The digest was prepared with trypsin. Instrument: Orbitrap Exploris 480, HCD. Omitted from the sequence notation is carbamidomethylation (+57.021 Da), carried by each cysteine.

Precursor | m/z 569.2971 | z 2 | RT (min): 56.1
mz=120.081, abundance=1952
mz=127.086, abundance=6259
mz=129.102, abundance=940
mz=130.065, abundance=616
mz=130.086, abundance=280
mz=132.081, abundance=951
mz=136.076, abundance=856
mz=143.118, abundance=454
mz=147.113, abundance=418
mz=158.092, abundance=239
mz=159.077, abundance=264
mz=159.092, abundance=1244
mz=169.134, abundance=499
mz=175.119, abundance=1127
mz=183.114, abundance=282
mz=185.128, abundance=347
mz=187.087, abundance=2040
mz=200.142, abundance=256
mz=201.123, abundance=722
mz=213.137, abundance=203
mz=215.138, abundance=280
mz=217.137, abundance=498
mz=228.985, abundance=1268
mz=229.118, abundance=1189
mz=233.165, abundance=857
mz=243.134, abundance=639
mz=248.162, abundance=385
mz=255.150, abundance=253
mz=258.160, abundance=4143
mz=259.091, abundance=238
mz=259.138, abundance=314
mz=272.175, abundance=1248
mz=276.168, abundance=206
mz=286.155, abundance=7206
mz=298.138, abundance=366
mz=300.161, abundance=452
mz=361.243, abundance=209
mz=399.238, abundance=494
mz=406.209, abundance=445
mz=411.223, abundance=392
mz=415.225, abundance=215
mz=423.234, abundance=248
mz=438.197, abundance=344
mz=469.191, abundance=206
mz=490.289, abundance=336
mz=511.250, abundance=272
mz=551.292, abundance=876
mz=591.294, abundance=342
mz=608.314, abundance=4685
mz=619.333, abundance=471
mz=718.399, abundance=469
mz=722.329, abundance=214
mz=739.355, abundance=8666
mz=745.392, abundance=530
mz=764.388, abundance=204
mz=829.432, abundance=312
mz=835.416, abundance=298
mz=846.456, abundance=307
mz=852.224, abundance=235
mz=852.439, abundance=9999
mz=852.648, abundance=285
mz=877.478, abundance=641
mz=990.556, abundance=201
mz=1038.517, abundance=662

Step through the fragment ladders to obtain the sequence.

The precursor ion at m/z 569.2971 carries charge 2+, so its neutral mass is 1136.580 Da.

y series read C-terminus first; origin at water plus a proton (19.018):
y1 175.119: +156.101 = R
y2 276.168: +101.049 = T
y3 423.234: +147.066 = F
y ion 551.292: +128.058 = possibly Q, or A + G
y ion 608.314: +57.022 = G
y ion 739.355: +131.041 = M
y ion 852.439: +113.084 = L/I
y ion 1038.517: +186.078 = W
Step from the last y ion to MH+: 99.07 = V

From the N-terminus, the b series, with one proton (1.007) as its origin:
b2 286.155: +285.148 = possibly E + R, or V + W
b3 399.238: +113.083 = L/I

These singly charged ions give only part of the sequence: VWLMG[128.058 Da]FTR. I and L are not distinguished.

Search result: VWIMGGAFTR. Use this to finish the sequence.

- GA: calculated 128.059, observed 128.058
Its calculated mass is 1136.580 Da, and the precursor gives 1136.580.

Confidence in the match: 99%
Matched peaks:
ion	m/z
y1	175.119
y2	276.168
y3	423.234
y5	551.292
y6	608.314
y7	739.355
y8	852.439
y9	1038.517
b2	286.155
b3	399.238
y1-NH3	158.092
y2-NH3	259.138
y3-NH3	406.209
y7-NH3	722.329
y8-NH3	835.416
y9-NH3^2+	511.250
a2	258.160
imm(F)	120.081
imm(W)	159.092